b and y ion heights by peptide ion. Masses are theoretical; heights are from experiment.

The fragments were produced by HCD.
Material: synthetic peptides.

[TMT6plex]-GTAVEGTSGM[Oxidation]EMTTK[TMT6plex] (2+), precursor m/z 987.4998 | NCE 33
287.19; 24 <b1> / 376.28; 78 <y1>
388.24; 34 <b2> / 459.28; 71 <b3>
477.32; 54 <y2> / 558.34; 91 <b4>
578.37; 46 <y3> / 687.39; 100 <b5>
709.41; 39 <y4> / 744.41; 23 <b6>
838.45; 28 <y5> / 845.46; 29 <b7>
932.49; 23 <b8> / 989.51; 19 <b9>
1042.51; 7 <y7> / 1129.54; 14 <y8>
1230.59; 7 <y9> / 1265.59; 6 <b11>
1287.61; 24 <y10> / 1396.63; 9 <b12>
1416.65; 18 <y11>

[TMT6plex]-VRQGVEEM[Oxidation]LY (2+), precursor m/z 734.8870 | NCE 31
182.08; 12 <y1> / 295.17; 15 <y2>
329.24; 5 <b1> / 385.25; 3 <b5++>
442.20; 2 <y3> / 449.77; 25 <b6++>
485.34; 5 <b2> / 514.29; 91 <b7++>
587.81; 100 <b8++> / 613.40; 2 <b3>
644.35; 37 <b9++> / 670.42; 2 <b4>
769.49; 9 <b5> / 898.53; 16 <b6>
1027.57; 32 <b7> / 1140.54; 3 <y9>
1174.61; 11 <b8>

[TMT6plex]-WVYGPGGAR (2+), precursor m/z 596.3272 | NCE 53
175.12; 72 <y1> / 229.13; 22 <y5++>
246.16; 6 <y2> / 303.18; 6 <y3>
360.20; 5 <y4> / 416.25; 100 <b1>
457.25; 15 <y5> / 514.27; 13 <y6>
515.32; 51 <b2> / 677.34; 9 <y7>
678.38; 15 <b3> / 735.40; 17 <b4>
776.40; 6 <y8>

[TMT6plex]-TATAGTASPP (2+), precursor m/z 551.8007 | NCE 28
116.07; 3 <y1> / 213.12; 100 <y2>
300.16; 6 <y3> / 503.30; 2 <b3>
574.34; 3 <b4> / 631.36; 2 <b5>
732.41; 5 <b6> / 803.45; 15 <b7>
890.48; 71 <b8>

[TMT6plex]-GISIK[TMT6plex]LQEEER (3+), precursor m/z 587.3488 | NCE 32
175.12; 59 <y1> / 287.19; 7 <b1>
304.16; 100 <y2> / 400.28; 9 <b2>
433.20; 17 <y3> / 479.33; 39 <b5++>
487.31; 8 <b3> / 535.87; 28 <b6++>
562.25; 4 <y4> / 580.83; 7 <y7++>
599.90; 38 <b7++> / 600.39; 25 <b4>
637.37; 3 <y8++> / 664.42; 46 <b8++>
680.89; 11 <y9++> / 690.31; 4 <y5>
728.94; 96 <b9++> / 737.43; 5 <y10++>
793.46; 49 <b10++>

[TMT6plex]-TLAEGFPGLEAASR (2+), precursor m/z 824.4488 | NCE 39
175.12; 47 <y1> / 262.15; 9 <y2>
331.22; 100 <b1> / 333.19; 10 <y3>
404.23; 67 <y4> / 444.30; 65 <b2>
515.34; 49 <b3> / 533.27; 8 <y5>
644.38; 43 <b4> / 646.35; 5 <y6>
701.40; 66 <b5> / 703.37; 7 <y7>
800.43; 59 <y8> / 848.47; 77 <b6>
947.49; 10 <y9> / 1002.55; 21 <b8>
1004.52; 50 <y10> / 1133.56; 18 <y11>
1204.60; 32 <y12> / 1244.67; 9 <b10>
1315.71; 3 <b11> / 1317.68; 22 <y13>
1473.78; 7 <b13>

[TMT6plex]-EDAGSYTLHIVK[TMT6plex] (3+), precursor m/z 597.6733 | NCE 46
359.21; 16 <b1> / 363.25; 4 <y4++>
376.28; 100 <y1> / 474.24; 56 <b2>
475.34; 94 <y2> / 545.28; 23 <b3>
588.43; 48 <y3> / 602.30; 47 <b4>
689.33; 79 <b5> / 725.49; 8 <y4>
852.39; 36 <b6> / 953.44; 28 <b7>
1066.53; 7 <b8>

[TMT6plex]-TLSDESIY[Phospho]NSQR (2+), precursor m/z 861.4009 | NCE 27
175.12; 53 <y1> / 303.18; 19 <y2>
331.22; 54 <b1> / 390.21; 14 <y3>
444.30; 41 <b2> / 504.25; 9 <y4>
531.33; 18 <b3> / 646.36; 100 <b4>
747.28; 13 <y5> / 775.40; 36 <b5>
947.40; 34 <y7> / 975.52; 20 <b7>
1076.44; 37 <y8> / 1191.47; 9 <y9>
1218.55; 6 <b8> / 1278.50; 19 <y10>
1332.59; 6 <b9> / 1391.58; 11 <y11>
1547.68; 8 <b11>

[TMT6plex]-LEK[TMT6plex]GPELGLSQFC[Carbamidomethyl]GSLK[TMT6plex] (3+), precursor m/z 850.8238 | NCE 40
343.25; 30 <b1> / 376.28; 100 <y1>
415.28; 16 <b3++> / 443.79; 23 <b4++>
472.30; 35 <b2> / 489.36; 40 <y2>
492.32; 7 <b5++> / 556.84; 89 <b6++>
576.39; 31 <y3> / 613.38; 37 <b7++>
633.41; 83 <y4> / 641.89; 87 <b8++>
698.43; 25 <b9++> / 741.95; 24 <b10++>
793.44; 64 <y5> / 805.98; 15 <b11++>
829.55; 19 <b3> / 879.51; 3 <b12++>
886.58; 15 <b4> / 940.51; 46 <y6>
983.63; 2 <b5> / 1031.56; 1 <b15++>
1068.57; 11 <y7> / 1112.67; 18 <b6>
1155.60; 18 <y8> / 1225.76; 8 <b7>
1268.69; 4 <y9> / 1282.78; 13 <b8>
1325.71; 9 <y10> / 1395.86; 5 <b9>
1438.79; 4 <y11> / 1482.89; 3 <b10>

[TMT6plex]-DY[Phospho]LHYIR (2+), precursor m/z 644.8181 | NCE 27
175.12; 100 <y1> / 288.20; 42 <y2>
345.20; 28 <b1> / 419.69; 17 <b4++>
451.27; 19 <y3> / 501.22; 20 <b5++>
557.76; 18 <b6++> / 588.23; 7 <b2>
588.33; 11 <y4> / 701.31; 14 <b3>
838.37; 28 <b4> / 944.44; 13 <y6>
1001.43; 24 <b5> / 1114.52; 28 <b6>

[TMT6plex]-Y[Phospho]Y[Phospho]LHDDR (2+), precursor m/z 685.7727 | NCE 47
175.12; 100 <y1> / 290.15; 87 <y2>
405.17; 10 <y3> / 473.20; 47 <b1>
483.69; 2 <b4++> / 542.23; 7 <y4>
655.32; 3 <y5> / 716.23; 22 <b2>
829.31; 8 <b3>

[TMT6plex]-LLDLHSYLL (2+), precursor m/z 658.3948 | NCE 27
245.19; 8 <y2> / 343.25; 1 <b1>
408.25; 2 <y3> / 411.26; 30 <b5++>
454.77; 75 <b6++> / 495.28; 2 <y4>
536.31; 86 <b7++> / 571.37; 34 <b3>
592.85; 100 <b8++> / 632.34; 3 <y5>
684.45; 15 <b4> / 745.42; 7 <y6>
821.51; 11 <b5> / 908.54; 5 <b6>

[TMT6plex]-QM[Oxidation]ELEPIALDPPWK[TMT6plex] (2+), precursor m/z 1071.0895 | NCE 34
358.23; 4 <b1> / 376.28; 6 <y1>
505.26; 1 <b2> / 562.36; 3 <y2>
634.31; 3 <b3> / 659.41; 8 <y3>
747.39; 4 <b4> / 756.46; 100 <y4>
871.49; 2 <y5> / 876.43; 10 <b5>
1086.57; 2 <b7> / 1265.75; 1 <y9>
1385.72; 6 <b10>